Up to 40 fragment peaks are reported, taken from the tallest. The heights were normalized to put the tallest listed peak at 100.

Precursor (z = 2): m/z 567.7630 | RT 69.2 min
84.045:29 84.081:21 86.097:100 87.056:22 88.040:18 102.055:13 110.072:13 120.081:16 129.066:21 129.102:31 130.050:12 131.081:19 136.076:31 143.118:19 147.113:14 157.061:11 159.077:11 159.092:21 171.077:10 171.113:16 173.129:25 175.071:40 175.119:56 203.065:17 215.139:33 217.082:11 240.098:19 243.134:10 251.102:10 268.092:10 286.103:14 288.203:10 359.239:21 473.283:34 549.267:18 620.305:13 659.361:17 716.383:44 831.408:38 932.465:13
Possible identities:
  DSTDGWNAIR | very high
Modifications: none | Chemical formula: C47H71N15O18 | Calculated mass: 1133.5102 Da | Precursor mass error: +1.1 ppm | Cleavages seen: 8 of 9 | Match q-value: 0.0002
Marked peaks:
84.045 29 n/a
84.081 21 n/a
86.097 100 imm. L/I
87.056 22 imm. N
88.040 18 a1
102.055 13 n/a
110.072 13 n/a
120.081 16 n/a
129.066 21 n/a
129.102 31 n/a
130.050 12 n/a
131.081 19 n/a
136.076 31 n/a
143.118 19 n/a
147.113 14 n/a
157.061 11 n/a
159.077 11 n/a
159.092 21 imm. W
171.077 10 n/a
171.113 16 n/a
173.129 25 n/a
175.071 40 a2
175.119 56 y1
203.065 17 b2
215.139 33 n/a
217.082 11 int TD
240.098 19 n/a
243.134 10 n/a
251.102 10 n/a
268.092 10 n/a
286.103 14 b3-H2O
288.203 10 y2
359.239 21 y3
473.283 34 y4
549.267 18 n/a
620.305 13 n/a
659.361 17 y5
716.383 44 y6
831.408 38 y7
932.465 13 y8

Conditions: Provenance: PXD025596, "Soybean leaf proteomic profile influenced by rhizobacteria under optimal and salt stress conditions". Species: Glycine max. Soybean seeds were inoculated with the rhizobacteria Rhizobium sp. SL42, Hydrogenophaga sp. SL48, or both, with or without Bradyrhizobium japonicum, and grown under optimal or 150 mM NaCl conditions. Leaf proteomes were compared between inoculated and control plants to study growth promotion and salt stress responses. Conditions of this sample: material: leaf; setting: growth chamber, vermiculite; time: 28 days after planting. enzyme=trypsin. The mass spectrometer used for acquisition was Q Exactive HF.